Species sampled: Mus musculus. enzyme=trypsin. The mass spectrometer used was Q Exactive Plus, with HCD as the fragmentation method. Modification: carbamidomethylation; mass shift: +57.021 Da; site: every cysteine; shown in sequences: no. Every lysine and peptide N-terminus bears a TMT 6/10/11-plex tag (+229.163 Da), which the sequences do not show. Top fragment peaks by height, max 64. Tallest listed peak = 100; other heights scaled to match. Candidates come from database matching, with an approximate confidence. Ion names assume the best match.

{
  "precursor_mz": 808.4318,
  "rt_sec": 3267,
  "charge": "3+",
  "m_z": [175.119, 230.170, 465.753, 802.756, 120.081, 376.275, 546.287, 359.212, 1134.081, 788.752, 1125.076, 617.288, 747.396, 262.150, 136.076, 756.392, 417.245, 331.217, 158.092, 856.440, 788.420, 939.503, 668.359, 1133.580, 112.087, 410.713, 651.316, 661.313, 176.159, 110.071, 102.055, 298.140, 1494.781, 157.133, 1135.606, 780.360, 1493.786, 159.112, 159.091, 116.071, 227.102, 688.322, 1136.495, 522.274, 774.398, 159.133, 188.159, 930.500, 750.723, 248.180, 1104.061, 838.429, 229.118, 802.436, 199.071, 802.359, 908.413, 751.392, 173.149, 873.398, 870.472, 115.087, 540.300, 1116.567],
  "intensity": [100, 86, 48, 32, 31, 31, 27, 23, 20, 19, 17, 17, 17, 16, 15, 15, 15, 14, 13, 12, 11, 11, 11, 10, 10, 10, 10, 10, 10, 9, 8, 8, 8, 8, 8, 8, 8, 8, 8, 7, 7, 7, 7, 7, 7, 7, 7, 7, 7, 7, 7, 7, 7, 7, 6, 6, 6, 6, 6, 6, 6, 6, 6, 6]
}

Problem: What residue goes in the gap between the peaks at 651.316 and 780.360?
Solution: The gap amounts to 129.044; the matching residue is glutamate (E) at residue mass 129.043.

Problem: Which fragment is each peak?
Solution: 175.119 = y1, 417.245 = y3, 546.287 = y4, 661.313 = y5, 930.500 = y7, 465.753 = y7++, 359.212 = b1, 522.274 = b2, 651.316 = b3, 780.360 = b4, 908.413 = b5, 1493.786 = b8, 747.396 = b8++, 939.503 = b11++, 158.092 = y1-NH3, 1116.567 = b14-NH3++, 331.217 = a1, 802.756 = precursor-NH3+++, 229.118 = DL internal, 102.055 = immonium E, 112.087 = immonium R-NH3, 136.076 = immonium Y, 230.170 = intact tag, 1494.781 = b8 13C

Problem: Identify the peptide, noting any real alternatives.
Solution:
1. EYEEQIKDLRDELER (confidence 99%)

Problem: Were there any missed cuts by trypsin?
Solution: The sequence shows 2: after K7 and R10.